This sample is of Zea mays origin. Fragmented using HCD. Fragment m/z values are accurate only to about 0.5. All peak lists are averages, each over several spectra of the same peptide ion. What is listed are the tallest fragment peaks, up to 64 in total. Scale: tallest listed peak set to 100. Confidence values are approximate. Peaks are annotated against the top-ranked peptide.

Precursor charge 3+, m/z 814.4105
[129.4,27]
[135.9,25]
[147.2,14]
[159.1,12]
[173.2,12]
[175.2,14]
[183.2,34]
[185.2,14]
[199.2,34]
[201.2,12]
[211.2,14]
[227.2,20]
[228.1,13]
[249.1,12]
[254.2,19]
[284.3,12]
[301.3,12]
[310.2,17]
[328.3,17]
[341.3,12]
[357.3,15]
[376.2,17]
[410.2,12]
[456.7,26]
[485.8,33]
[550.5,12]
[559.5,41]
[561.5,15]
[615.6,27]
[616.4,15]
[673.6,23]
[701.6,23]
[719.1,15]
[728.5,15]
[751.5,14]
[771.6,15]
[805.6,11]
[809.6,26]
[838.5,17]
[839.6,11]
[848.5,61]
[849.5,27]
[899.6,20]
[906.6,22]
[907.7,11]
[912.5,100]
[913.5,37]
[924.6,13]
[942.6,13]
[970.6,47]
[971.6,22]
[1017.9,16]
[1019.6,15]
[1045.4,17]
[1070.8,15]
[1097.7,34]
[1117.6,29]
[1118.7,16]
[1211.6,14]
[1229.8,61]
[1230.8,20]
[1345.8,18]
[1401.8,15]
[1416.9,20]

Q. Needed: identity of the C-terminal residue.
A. K = lysine.

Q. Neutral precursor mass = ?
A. 2440.210 Da. Working: subtract the proton mass 1.00728 from the m/z, then multiply by 3.

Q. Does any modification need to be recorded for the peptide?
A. Yep: oxidation on M18.

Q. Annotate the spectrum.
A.
147.2,y1
254.2,b2
485.8,b8(2+)
559.5,b9(2+)
673.6,b11(2+)
728.5,y6
771.6,b6
848.5,b15-H2O(2+)
899.6,b7
912.5,y8
913.5,y8 iso1
942.6,a8
970.6,b8
971.6,b8 iso1
1117.6,b9
1118.7,b9 iso1
1211.6,y11
1345.8,b11
1416.9,b12

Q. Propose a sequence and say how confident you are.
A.
* RPLQFEQAFLDALPSAAM[Oxidation]YEK | 99%